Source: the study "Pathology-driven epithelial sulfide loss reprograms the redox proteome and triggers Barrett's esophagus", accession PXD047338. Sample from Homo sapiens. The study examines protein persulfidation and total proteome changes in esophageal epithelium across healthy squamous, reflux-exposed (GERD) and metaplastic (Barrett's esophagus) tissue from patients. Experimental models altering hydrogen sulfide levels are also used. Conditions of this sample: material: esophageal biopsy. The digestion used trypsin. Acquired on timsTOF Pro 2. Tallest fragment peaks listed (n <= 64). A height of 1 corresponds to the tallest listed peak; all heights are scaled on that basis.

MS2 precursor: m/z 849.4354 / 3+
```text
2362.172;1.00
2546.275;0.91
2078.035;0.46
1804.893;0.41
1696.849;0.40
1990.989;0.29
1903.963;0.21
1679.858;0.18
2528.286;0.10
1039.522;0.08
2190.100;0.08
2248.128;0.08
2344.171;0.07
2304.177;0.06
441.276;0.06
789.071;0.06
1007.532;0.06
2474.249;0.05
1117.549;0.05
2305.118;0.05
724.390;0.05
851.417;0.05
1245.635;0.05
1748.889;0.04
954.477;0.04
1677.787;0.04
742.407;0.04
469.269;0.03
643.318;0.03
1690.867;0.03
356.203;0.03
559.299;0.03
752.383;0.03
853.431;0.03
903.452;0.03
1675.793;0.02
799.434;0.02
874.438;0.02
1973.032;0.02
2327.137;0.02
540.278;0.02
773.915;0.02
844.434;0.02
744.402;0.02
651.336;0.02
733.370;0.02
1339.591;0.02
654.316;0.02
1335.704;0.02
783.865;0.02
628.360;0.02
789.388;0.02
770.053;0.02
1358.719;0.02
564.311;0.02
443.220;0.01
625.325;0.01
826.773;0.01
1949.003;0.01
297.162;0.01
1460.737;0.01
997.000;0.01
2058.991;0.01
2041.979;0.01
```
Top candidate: AIGGGLSSVGGGSSTIKYTTTSSSSRK [very strong, 99%]
Modified residues: none; Calculated mass: 2545.2984 Da; Precursor error: -5.5 ppm; Share of listed intensity explained: 72%; Backbone bonds with an ion: 18 of 26; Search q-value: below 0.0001; Order taken from the database: A1-I2, G5-L6, G12-S13, S14-T15, S23-K27
Assignments: 2362.172: y25 | 2546.275: parent | 2078.035: y21 | 1804.893: y18 | 1990.989: y20 | 1903.963: y19 | 1039.522: y21++ | 2248.128: y23 | 2344.171: y25-H2O | 441.276: a6 | 1117.549: y10 | 2305.118: y24 | 724.390: b9-H2O | 1245.635: y11 | 954.477: y9 | 742.407: b9 | 469.269: b6 | 1690.867: y16 | 752.383: y7 | 853.431: y8 | 799.434: b10 | 874.438: y17++ | 773.915: y14++ | 651.336: y6 | 1358.719: y12 | 564.311: y5 | 625.325: b8-H2O